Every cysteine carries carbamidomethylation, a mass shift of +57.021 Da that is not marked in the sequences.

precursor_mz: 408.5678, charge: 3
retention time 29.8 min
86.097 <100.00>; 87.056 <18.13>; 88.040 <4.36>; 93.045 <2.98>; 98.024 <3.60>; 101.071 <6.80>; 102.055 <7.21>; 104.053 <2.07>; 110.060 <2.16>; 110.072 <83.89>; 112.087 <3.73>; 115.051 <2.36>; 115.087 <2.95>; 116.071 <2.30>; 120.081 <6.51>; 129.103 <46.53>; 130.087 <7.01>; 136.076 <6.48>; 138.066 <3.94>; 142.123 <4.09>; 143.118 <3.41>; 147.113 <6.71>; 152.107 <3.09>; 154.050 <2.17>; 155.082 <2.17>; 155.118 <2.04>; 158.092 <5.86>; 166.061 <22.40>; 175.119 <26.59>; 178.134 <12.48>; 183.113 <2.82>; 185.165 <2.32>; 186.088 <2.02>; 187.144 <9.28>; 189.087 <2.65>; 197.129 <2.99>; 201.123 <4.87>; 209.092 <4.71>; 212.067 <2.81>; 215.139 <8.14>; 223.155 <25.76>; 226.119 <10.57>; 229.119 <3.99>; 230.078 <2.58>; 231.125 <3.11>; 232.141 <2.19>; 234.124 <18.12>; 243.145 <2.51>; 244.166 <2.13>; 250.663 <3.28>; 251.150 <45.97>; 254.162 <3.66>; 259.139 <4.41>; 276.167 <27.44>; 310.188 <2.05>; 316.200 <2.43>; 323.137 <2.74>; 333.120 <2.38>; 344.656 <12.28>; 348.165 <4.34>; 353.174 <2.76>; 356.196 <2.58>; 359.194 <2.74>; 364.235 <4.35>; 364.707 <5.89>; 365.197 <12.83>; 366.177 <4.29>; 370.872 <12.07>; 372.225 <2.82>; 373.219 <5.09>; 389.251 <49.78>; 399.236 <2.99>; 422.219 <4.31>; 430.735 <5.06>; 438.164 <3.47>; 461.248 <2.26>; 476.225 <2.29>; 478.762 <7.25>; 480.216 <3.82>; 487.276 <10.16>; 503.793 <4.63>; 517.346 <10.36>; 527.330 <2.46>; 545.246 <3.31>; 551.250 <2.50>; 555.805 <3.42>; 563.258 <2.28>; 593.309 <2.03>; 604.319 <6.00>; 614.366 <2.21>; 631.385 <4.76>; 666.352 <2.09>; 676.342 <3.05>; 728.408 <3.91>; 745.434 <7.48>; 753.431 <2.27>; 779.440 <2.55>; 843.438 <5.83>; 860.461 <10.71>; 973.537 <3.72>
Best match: LHLDNNKLTR 0.99
Chemical formula: C52H90N18O16
Calculated mass: 1222.6782 Da
Intensity explained: 64%
Cleavages seen: 9 of 9
Protein match: Decorin (DCN, P07585)
Position in protein: 274-283
Measured neutral mass: 1222.682 Da
Fragment ions: 175.119 [y1], 276.167 [y2], 389.251 [y3], 517.346 [y4], 631.385 [y5], 316.200 [y5²⁺], 745.434 [y6], 373.219 [y6²⁺], 860.461 [y7], 430.735 [y7²⁺], 973.537 [y8], 487.276 [y8²⁺], 555.805 [y9²⁺], 370.872 [y9³⁺], 251.150 [b2], 364.235 [b3], 593.309 [b5], 158.092 [y1-NH3], 259.139 [y2-NH3], 372.225 [y3-NH3], 250.663 [y4-NH3²⁺], 614.366 [y5-NH3], 728.408 [y6-NH3], 364.707 [y6-NH3²⁺], 843.438 [y7-NH3], 422.219 [y7-NH3²⁺], 478.762 [y8-NH3²⁺], 461.248 [b4-H2O], 223.155 [a2], 187.144 [internal LT-CO], 197.129 [internal LT-H2O], 201.123 [internal LD-CO], 215.139 [internal LT], 229.119 [internal LD], 230.078 [internal DN], 243.145 [internal NK], 366.177 [internal HLD], 86.097 [imm(L/I)], 87.056 [imm(N)], 88.040 [imm(D)], 110.072 [imm(H)], 112.087 [imm(R-NH3)]

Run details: In terms of species, the sample is from Homo sapiens. Fragmentation mode: HCD.